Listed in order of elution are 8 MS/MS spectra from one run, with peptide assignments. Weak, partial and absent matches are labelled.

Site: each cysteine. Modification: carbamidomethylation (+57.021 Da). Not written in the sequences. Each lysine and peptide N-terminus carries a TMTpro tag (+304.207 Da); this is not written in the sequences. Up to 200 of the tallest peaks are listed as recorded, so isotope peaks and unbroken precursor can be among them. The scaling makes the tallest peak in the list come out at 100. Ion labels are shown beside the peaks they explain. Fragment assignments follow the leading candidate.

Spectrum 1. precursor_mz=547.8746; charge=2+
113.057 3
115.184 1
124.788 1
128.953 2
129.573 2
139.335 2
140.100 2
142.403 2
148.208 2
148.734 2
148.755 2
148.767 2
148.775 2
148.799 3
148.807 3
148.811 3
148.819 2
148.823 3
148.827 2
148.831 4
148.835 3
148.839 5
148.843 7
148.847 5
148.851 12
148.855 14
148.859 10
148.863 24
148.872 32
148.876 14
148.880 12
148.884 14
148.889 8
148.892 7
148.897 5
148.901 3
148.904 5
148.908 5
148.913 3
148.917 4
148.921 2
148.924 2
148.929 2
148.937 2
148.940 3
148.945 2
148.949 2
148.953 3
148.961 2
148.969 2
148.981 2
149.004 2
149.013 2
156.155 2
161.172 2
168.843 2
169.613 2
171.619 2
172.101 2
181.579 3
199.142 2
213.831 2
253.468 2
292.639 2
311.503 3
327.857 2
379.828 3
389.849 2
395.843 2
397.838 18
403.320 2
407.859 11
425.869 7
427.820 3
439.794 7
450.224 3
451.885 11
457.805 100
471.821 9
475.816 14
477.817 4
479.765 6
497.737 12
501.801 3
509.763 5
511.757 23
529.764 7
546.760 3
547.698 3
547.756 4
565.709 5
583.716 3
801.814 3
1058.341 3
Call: no confident match

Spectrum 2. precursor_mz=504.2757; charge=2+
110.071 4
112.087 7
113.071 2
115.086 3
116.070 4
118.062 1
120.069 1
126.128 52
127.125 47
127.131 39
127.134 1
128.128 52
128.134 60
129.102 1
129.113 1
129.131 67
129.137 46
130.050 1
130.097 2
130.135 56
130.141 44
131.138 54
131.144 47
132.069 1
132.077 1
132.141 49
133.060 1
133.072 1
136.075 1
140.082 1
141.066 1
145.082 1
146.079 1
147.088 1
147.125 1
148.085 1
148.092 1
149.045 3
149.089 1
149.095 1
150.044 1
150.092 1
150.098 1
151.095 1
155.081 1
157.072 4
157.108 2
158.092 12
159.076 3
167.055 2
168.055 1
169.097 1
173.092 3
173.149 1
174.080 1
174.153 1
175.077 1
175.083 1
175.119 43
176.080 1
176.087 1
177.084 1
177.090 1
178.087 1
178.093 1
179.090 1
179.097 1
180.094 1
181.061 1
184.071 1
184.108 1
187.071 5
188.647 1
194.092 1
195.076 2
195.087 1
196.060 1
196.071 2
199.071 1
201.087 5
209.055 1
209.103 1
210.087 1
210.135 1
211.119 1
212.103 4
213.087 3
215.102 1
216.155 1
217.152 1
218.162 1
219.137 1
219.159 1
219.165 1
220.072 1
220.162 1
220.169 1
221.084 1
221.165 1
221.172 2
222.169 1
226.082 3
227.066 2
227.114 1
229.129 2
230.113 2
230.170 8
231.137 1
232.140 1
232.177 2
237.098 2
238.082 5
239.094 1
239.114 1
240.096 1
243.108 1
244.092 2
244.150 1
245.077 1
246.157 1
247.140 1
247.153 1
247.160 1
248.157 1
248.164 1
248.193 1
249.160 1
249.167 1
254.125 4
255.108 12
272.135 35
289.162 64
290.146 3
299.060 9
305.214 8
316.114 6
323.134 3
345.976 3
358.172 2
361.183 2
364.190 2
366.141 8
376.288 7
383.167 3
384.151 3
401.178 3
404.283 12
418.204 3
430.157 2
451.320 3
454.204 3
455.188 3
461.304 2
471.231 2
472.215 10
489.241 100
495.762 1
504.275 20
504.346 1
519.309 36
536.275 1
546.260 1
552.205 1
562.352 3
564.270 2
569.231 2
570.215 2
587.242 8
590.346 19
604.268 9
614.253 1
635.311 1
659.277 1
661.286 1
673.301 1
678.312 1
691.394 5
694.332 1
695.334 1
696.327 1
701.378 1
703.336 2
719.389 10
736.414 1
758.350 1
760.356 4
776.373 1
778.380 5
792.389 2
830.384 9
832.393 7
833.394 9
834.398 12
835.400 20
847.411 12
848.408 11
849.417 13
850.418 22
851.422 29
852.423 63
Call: no peptide assigned

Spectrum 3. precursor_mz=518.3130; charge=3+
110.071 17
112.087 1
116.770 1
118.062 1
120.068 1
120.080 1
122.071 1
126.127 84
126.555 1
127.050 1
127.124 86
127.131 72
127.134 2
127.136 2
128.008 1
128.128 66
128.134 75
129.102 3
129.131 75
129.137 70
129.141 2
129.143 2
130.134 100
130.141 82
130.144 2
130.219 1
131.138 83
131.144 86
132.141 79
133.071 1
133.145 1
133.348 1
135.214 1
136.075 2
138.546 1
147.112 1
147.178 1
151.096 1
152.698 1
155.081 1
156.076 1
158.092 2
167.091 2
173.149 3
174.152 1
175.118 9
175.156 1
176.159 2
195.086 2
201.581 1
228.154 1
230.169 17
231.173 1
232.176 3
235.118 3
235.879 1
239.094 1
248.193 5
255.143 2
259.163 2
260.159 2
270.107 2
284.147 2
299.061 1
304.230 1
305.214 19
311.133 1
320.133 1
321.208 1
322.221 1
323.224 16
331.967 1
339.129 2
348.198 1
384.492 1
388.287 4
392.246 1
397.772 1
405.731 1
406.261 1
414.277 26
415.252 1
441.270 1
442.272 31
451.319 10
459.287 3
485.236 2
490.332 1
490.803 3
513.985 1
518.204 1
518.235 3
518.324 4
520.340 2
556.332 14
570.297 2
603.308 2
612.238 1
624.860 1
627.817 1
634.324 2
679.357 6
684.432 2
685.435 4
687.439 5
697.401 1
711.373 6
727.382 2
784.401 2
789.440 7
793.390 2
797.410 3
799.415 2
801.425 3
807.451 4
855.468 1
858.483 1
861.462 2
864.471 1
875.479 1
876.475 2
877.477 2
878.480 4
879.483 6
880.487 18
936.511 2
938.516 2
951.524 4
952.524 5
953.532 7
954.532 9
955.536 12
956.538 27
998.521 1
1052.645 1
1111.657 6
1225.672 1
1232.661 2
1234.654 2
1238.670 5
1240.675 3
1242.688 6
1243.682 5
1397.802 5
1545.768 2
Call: none found

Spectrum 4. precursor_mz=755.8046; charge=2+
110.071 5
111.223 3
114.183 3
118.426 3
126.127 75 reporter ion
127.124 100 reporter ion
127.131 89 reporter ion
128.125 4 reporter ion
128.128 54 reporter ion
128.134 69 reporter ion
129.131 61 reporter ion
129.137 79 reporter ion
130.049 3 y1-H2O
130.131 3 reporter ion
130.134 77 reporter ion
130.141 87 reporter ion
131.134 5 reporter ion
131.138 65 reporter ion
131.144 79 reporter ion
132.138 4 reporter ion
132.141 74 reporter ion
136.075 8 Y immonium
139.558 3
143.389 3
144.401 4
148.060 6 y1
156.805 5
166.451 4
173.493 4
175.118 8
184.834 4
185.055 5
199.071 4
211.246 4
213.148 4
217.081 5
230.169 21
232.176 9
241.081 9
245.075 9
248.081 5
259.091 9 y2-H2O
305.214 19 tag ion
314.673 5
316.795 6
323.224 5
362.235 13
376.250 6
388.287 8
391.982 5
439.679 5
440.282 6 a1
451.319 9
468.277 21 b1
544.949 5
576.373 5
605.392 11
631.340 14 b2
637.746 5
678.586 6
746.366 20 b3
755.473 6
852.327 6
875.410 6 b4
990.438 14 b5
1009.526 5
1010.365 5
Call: YYDEDEDEE (80%)

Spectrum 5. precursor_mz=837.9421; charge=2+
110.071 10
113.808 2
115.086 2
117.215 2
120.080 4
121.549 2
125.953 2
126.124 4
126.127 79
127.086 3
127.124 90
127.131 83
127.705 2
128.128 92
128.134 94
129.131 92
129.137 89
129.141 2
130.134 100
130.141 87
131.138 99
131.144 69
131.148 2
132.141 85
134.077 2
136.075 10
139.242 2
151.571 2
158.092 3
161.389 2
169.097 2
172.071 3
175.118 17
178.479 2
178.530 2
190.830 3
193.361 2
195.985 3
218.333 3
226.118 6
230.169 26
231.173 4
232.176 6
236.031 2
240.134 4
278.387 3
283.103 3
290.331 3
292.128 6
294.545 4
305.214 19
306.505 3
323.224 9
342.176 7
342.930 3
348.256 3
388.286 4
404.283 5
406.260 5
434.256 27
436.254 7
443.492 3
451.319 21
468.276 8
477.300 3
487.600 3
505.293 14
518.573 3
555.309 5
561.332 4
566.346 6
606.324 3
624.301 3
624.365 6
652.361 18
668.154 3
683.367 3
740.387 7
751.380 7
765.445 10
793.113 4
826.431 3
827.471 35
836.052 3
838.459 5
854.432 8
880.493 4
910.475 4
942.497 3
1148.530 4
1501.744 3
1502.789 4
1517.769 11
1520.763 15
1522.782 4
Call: no reliable match

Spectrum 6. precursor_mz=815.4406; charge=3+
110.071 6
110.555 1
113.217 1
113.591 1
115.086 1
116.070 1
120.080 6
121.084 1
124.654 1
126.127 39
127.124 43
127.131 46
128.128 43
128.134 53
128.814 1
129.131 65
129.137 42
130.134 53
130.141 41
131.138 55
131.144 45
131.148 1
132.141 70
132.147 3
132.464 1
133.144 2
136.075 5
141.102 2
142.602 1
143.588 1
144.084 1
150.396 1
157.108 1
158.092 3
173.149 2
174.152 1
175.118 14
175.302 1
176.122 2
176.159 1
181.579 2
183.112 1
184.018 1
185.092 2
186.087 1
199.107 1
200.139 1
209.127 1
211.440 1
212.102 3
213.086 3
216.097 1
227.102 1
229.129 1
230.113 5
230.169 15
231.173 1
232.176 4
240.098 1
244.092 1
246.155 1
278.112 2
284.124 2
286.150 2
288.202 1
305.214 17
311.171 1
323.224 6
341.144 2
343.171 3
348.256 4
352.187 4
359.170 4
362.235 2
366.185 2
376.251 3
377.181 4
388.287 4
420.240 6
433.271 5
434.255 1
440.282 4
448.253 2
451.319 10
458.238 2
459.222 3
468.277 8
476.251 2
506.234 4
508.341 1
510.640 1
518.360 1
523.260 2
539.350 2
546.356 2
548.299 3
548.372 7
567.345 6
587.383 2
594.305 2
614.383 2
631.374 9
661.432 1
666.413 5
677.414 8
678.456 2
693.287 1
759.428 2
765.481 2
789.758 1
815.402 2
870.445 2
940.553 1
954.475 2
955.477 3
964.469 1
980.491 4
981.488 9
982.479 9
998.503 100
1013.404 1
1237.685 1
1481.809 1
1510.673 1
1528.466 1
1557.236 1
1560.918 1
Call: unassigned

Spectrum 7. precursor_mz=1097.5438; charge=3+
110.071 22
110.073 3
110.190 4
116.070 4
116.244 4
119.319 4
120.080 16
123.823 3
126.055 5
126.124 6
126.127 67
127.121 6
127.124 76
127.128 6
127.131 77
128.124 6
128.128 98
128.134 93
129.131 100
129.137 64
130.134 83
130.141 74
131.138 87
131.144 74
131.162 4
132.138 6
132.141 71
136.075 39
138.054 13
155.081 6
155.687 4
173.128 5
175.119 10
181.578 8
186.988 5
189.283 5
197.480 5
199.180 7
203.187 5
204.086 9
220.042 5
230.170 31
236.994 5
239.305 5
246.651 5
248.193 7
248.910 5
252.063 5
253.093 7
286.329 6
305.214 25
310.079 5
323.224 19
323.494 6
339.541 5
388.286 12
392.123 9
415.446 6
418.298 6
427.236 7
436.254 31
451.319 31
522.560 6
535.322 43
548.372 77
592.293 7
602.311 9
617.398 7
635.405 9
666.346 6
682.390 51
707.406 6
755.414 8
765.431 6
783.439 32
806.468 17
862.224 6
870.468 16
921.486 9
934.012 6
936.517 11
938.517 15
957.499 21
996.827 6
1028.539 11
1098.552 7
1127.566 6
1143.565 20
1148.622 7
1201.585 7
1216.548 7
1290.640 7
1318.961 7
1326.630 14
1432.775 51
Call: no reliable match

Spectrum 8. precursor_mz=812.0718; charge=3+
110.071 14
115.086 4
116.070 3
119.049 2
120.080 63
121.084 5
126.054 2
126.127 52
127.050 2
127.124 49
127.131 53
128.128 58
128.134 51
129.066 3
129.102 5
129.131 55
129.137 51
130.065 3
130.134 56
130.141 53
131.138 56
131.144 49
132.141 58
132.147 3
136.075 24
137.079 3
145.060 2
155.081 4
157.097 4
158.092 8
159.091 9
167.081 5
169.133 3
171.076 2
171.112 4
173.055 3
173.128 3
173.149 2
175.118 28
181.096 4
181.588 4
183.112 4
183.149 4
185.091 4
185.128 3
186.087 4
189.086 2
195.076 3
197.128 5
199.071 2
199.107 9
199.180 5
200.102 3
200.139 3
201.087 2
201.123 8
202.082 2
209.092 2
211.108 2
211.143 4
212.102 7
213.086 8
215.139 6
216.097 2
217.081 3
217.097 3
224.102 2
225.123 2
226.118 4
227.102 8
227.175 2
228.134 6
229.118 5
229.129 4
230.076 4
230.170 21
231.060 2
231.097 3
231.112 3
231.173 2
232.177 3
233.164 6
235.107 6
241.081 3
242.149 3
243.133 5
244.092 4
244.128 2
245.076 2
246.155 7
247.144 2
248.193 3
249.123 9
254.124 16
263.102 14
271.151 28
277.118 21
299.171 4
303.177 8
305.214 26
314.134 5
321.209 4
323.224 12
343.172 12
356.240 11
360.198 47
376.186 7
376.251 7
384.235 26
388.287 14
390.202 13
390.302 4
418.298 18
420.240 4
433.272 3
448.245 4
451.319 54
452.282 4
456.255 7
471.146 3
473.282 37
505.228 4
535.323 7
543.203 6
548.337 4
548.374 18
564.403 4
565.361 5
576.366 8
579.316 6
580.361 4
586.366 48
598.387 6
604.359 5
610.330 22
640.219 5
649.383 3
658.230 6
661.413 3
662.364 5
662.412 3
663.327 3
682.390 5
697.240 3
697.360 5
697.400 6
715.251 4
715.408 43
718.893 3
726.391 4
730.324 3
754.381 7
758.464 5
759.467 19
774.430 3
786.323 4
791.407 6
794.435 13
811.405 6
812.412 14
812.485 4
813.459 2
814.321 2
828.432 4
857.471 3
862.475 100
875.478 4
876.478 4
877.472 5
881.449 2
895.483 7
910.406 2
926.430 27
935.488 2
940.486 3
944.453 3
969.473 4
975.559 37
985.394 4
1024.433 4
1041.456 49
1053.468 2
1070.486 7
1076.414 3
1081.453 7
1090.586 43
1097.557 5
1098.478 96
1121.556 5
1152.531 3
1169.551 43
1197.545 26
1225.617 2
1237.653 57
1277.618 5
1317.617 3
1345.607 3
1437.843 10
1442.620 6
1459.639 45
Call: unidentified

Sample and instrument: The sample was obtained from Mus musculus. The sample: material: chondrocytes; extract: total protein (unenriched); fraction: 12. Protease used: trypsin. Instrument of acquisition: Orbitrap Fusion Lumos.